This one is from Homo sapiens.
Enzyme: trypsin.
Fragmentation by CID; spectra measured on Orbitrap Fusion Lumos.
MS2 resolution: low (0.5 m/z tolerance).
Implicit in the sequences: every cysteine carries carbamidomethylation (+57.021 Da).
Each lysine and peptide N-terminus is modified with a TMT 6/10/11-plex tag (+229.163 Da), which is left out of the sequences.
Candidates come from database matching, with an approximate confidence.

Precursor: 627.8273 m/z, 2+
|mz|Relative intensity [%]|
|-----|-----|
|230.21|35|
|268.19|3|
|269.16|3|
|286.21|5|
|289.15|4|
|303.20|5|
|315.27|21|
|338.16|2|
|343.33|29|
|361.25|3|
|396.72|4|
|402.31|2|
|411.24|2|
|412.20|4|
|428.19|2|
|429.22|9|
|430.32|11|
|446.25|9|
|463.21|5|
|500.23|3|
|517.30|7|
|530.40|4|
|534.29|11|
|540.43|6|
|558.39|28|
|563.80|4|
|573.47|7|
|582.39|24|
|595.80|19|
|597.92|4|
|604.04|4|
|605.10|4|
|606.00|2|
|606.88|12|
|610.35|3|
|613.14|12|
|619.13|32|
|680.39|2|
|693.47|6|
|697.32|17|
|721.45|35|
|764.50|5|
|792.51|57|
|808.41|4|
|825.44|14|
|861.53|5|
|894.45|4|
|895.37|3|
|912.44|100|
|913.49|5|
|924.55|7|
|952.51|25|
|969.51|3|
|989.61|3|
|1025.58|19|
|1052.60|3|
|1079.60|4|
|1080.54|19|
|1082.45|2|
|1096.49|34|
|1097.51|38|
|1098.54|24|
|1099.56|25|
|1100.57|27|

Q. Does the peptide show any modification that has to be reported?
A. Negative.

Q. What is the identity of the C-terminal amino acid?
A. The residue is arginine (R).

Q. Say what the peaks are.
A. y7+ (912.44), b5+ (792.51), b4+ (721.45), parent-H2O++ (619.13), b1+ (343.33), b3+ (558.39), b6+ (952.51), a1+ (315.27), b7+ (1080.54), y5+ (697.32), y6+ (825.44), b2+ (430.32), y4+ (534.29), y3-NH3+ (446.25), a6+ (924.55), y4-NH3+ (517.30), a4+ (693.47), b3-H2O+ (540.43), a5+ (764.50), y7+ iso1 (913.49), y3+ (463.21), y2-NH3+ (286.21), y2+ (303.20), a3+ (530.40), y7-H2O+ (894.45), y6-NH3+ (808.41), a7+ (1052.60), a2+ (402.31), y5-NH3+ (680.39)

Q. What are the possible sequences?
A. ISQYACQR (99%)